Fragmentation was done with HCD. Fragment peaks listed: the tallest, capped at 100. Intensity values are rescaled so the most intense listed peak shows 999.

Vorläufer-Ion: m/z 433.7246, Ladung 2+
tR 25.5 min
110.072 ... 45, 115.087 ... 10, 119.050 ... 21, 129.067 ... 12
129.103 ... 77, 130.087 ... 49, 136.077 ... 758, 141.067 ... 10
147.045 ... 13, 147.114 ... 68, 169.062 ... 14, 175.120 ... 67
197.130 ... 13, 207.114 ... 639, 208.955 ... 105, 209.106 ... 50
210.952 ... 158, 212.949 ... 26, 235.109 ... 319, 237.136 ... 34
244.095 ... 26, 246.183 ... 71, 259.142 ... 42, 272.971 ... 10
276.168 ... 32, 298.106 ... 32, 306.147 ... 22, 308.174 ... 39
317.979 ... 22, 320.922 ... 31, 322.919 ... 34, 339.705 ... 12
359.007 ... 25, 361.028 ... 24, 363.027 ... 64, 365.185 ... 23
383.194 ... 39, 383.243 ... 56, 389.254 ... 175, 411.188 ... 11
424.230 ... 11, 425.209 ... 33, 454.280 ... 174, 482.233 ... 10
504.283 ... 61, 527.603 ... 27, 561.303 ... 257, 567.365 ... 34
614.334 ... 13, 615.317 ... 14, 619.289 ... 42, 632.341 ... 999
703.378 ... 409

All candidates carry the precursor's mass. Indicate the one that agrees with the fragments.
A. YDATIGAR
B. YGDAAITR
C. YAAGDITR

Best fit: C
Series b and y, matched ions: 2 for A, 4 for B and 9 for C.

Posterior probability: 0.99
Fragment annotation: [(175.120, "y1"), (276.168, "y2"), (389.254, "y3"), (504.283, "y4"), (561.303, "y5"), (632.341, "y6"), (703.378, "y7"), (235.109, "b2"), (306.147, "b3"), (259.142, "y2-NH3"), (614.334, "y6-H2O"), (615.317, "y6-NH3"), (207.114, "a2"), (425.209, "parent-NH3++"), (129.067, "internal AG"), (244.095, "internal AGD"), (136.077, "imm. Y")]